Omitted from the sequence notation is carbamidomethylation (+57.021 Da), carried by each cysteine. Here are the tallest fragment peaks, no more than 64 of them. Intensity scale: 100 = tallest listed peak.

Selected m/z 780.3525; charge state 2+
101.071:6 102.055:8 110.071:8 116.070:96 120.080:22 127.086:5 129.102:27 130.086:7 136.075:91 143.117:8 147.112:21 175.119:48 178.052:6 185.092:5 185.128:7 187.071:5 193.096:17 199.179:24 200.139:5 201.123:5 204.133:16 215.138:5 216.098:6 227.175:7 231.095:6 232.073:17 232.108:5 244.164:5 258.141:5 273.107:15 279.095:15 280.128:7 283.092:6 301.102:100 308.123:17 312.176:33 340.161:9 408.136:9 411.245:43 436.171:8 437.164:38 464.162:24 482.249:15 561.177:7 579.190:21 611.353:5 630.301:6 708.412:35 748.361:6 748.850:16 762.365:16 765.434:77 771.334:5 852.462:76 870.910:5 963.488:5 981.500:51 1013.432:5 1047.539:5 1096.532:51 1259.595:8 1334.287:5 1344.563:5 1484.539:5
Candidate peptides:
  [+42.0106]-EEYDESGPSIVHR, high
Calculated mass: 1558.6900 Da
Precursor error: +0.3 ppm
Observed mass: 1558.690 Da
Ions assigned:
175.119: y1
312.176: y2
411.245: y3
611.353: y5
708.412: y6
765.434: y7
852.462: y8
981.500: y9
1096.532: y10
1259.595: y11
630.301: y11^2
301.102: b2
464.162: b3
579.190: b4
963.488: y9-18
482.249: y9-18^2
283.092: b2-18
561.177: b4-18
273.107: a2
436.171: a3
185.092: internal PS
201.123: internal SI
279.095: internal YD
408.136: internal EYD
102.055: imm. E
110.071: imm. H
136.075: imm. Y

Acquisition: Organisms in this study: Dictyostelium discoideum and Salmonella enterica subsp. enterica serovar Typhimurium str. 14028S. The proteins were cleaved with trypsin. MS2 spectra: HCD, acquired on Q Exactive.